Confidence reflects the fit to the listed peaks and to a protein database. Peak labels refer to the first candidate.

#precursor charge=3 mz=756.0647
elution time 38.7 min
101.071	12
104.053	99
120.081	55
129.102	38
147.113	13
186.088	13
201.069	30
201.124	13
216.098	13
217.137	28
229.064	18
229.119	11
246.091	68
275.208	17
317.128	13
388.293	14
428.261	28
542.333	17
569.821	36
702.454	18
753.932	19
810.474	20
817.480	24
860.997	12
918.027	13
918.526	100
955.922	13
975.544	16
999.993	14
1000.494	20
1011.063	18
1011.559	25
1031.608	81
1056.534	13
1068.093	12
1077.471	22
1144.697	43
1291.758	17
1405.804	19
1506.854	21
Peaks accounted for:
104.053: immonium M
120.081: immonium F
129.102: y1-18
147.113: y1
186.088: internal-NA
201.124: internal-TV
216.098: internal-NT
229.064: b2-17
246.091: b2
275.208: y2
317.128: b3
388.293: y3
702.454: y6
753.932: y13^2+
810.474: y14^2+
817.480: y7
860.997: y15^2+
918.027: y16^2+
918.526: y8
1031.608: y9
1144.697: y10
1291.758: y11
1405.804: y12
1506.854: y13
Plausible peptides:
  MNADNTLTNFLLTDNTVIKK | secure
Modifications: none; Molecular formula: C98H164N26O33S; Intensity explained: 71%; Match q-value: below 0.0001; Protein match: 5-formyltetrahydrofolate cyclo-ligase (Celly_1074, F0REU8); Order not fixed by the main ion series: M1-N2, N15-V17

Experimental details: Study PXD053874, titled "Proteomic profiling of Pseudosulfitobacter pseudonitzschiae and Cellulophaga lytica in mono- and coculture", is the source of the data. Species in the dataset: Cellulophaga lytica and Pseudosulfitobacter pseudonitzschiae. Recorded for this sample: material: cells from agar colonies; medium: RMAR agar (1.2% agar). The proteins had been digested by trypsin. Run on Orbitrap Exploris 480, fragmented with HCD.